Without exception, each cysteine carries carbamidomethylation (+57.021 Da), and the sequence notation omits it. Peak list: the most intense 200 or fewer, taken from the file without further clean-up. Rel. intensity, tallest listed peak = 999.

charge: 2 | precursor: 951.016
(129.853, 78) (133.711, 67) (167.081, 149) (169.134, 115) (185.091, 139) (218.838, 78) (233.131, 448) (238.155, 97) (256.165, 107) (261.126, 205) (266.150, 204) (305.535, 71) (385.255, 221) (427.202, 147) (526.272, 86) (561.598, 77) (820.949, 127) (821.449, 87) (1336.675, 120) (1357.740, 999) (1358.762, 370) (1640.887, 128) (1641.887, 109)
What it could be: {"M[+15.9949]LPSVPTSNDLVFVPLR": 0.60, "other": 0.40}
Neutral mass: 1900.017 Da
Identified fragments:
mz,ion
385.26,y3
1357.74,y12
1640.89,y15
820.95,y15²⁺
261.13,b2
427.20,b4-H2O
526.27,b5-H2O
233.13,a2
167.08,int PS-H2O
185.09,int PS
821.45,y15²⁺ M+1
1641.89,y15 M+1

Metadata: The sample was obtained from Physcomitrium patens. Recorded for this sample: material: protonema; treatment: low light; mixed genotypes: wild type background (plastid roGFP2 sensor line) and gr1 knockout. enzyme=trypsin. The fragmentation method was HCD, and the measurements were made on Q Exactive.